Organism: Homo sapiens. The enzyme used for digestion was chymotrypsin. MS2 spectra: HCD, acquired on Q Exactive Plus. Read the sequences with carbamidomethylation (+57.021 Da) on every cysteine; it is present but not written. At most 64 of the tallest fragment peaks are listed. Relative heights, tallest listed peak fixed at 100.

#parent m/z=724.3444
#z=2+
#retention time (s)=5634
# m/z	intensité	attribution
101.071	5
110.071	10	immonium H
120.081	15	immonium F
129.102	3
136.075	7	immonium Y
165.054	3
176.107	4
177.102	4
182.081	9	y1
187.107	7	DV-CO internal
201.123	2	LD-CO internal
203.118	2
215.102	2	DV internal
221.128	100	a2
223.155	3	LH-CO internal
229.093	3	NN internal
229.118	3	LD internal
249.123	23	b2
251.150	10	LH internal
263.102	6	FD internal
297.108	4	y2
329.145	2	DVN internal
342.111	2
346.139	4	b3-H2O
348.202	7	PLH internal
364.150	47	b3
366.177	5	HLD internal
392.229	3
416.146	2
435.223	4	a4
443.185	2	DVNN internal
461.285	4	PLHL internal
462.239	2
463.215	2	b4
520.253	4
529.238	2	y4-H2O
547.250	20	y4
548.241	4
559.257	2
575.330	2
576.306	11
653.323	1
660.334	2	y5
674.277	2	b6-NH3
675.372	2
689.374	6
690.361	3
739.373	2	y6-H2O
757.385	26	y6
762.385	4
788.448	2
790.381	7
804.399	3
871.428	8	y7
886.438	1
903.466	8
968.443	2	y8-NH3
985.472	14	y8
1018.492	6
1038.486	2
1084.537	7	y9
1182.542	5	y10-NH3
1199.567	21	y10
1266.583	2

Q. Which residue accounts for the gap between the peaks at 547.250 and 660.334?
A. Observed 113.084, residue mass 113.084, matched to leucine or isoleucine (L/I).

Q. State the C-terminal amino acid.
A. Tyrosine, written Y.

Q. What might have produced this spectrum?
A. TFDVNNPLHLDY
Match probability: 99%

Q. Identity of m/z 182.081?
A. The ion y1 gives the peak at m/z 182.081; it corresponds to the last residue (Y), charge 1+.

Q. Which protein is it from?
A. Ubiquitin-like modifier-activating enzyme 1 (UBA1, P22314), residues 753 to 764.

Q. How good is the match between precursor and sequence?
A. We calculate m/z 724.3462, so the error is -2.6 ppm.

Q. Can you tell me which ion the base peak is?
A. Ion: a2. m/z: 221.128. Corresponds to the first 2 residues (TF), charge 1+, minus CO.